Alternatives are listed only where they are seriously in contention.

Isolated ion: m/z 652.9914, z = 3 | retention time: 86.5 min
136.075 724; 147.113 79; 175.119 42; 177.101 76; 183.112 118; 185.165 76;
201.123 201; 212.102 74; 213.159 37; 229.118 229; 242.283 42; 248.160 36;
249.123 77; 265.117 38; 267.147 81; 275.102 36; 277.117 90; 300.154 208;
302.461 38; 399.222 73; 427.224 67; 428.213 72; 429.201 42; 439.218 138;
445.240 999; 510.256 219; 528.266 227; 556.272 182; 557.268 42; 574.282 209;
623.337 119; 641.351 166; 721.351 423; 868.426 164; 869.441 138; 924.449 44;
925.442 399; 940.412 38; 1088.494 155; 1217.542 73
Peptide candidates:
  EVLDALVEYGFFEPNSK, probability 99%
Mods: none
Calculated monoisotopic mass: 1955.9517 Da
Error: +0.4 ppm
Cleavages seen: 11 of 16
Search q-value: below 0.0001
Protein match: Glutamate decarboxylase (A0A7M7G2G6)
Location: 57-73
Neutral mass: 1955.952 Da
Matched peaks:
mz,ion
136.08,imm Y
147.11,y1+
185.17,int VL-CO
201.12,a2+
212.10,int PN
213.16,int VL
229.12,b2+
249.12,int FE-CO
277.12,int FE
300.15,int LDA
399.22,int VLDA
428.21,y4-NH3+
439.22,b4-H2O+
445.24,y4+
510.26,b5-H2O+
528.27,b5+
556.27,y5-H2O+
574.28,y5+
623.34,b6-H2O+
641.35,b6+
721.35,y6+
868.43,y7+
925.44,y8+
1088.49,y9+
1217.54,y10+

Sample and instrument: The sample was taken from Nasonia vitripennis. Protein cleavage by trypsin. Instrument | Q Exactive HF.